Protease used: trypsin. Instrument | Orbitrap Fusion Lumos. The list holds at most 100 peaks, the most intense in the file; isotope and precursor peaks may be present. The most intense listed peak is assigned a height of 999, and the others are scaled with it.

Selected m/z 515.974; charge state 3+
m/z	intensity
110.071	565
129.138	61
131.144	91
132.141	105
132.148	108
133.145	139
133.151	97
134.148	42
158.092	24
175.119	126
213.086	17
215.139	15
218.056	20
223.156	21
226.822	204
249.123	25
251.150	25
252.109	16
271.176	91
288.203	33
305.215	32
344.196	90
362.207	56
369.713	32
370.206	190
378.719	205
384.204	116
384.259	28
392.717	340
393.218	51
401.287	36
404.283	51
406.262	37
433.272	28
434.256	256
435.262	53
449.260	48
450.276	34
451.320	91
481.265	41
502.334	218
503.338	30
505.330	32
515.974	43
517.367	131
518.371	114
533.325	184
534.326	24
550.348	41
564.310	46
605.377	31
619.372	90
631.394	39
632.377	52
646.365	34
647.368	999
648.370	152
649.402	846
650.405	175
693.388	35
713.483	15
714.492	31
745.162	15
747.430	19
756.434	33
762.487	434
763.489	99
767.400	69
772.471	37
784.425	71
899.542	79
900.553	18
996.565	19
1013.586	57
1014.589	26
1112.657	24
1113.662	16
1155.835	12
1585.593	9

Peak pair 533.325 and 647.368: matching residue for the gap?
Gap of 114.043 observed, consistent with residue mass 114.043 for asparagine (N).

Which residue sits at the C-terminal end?
Arginine [R].

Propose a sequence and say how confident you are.
[TMTpro]-EVNHLFTIIR (confidence 99%)

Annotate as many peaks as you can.
110.071 H immonium | 129.138 tag reporter | 131.144 tag reporter | 132.141 tag reporter | 132.148 tag reporter | 133.145 tag reporter | 133.151 tag reporter | 134.148 tag reporter | 158.092 y1-NH3 | 175.119 y1 | 215.139 internal-TI | 223.156 internal-HL-CO | 249.123 internal-FT | 251.150 internal-HL | 252.109 internal-NH | 271.176 y2-NH3 | 288.203 y2 | 305.215 intact tag | 344.196 internal-LFT-H2O | 362.207 internal-LFT | 384.204 b4-NH3(2+) | 384.259 y3-NH3 | 392.717 b4(2+) | 393.218 b4(2+)+i | 401.287 y3 | 406.262 a1 | 434.256 b1 | 435.262 b1+i | 449.260 b5(2+) | 450.276 y7(2+) | 502.334 y4 | 503.338 y4+i | 505.330 a2 | 515.974 precursor(3+) | 533.325 b2 | 534.326 b2+i | 564.310 b7-H2O(2+) | 619.372 a3 | 631.394 y5-H2O | 632.377 y5-NH3 | 647.368 b3 | 648.370 b3+i | 649.402 y5 | 650.405 y5+i | 756.434 a4 | 762.487 y6 | 763.489 y6+i | 767.400 b4-NH3 | 784.425 b4 | 899.542 y7 | 900.553 y7+i | 996.565 y8-NH3 | 1013.586 y8 | 1014.589 y8+i | 1112.657 y9 | 1113.662 y9+i